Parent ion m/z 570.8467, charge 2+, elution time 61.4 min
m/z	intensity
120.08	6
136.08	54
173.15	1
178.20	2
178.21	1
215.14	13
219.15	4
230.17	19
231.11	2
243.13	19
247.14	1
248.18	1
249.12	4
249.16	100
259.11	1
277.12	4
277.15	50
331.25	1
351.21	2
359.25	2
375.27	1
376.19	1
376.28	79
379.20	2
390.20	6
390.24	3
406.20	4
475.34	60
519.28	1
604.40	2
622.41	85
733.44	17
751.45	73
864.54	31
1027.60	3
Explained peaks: [(376.28, "y1"), (475.34, "y2"), (622.41, "y3"), (751.45, "y4"), (864.54, "y5"), (1027.60, "y6"), (277.15, "b2"), (390.24, "b3"), (519.28, "b4"), (359.25, "y1-NH3"), (604.40, "y3-H2O"), (733.44, "y4-H2O"), (249.16, "a2"), (215.14, "IE-CO internal"), (219.15, "FV-CO internal"), (243.13, "IE internal"), (247.14, "FV internal"), (249.12, "EF-CO internal"), (259.11, "EF-H2O internal"), (277.12, "EF internal"), (376.19, "EFV internal"), (390.20, "IEF internal"), (406.20, "YIE internal"), (120.08, "imm F"), (136.08, "imm Y"), (230.17, "tag ion")]
Peptide candidates:
1. LYIEFVK[TMT6plex]: 99%
Share of listed intensity explained: 98%; Cleavages seen: 6 of 6; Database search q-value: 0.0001; Protein match: Malectin (Mlec, Q6ZQI3); Protein positions: 190-196; Organism: Mus musculus; Neutral mass: 1139.679 Da

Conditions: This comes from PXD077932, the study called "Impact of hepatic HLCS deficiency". Material from Mus musculus was analysed. Recorded for this sample: run type: fraction series; material: liver; genotype: Hlcs floxed; time: 24 h fasted; tmt mix: eGFP-injected control and iCre-injected Hlcs liver knockout; fraction: 6. The peptides come from proteins digested with trypsin. Fragmentation by HCD; spectra measured on Orbitrap Fusion Lumos.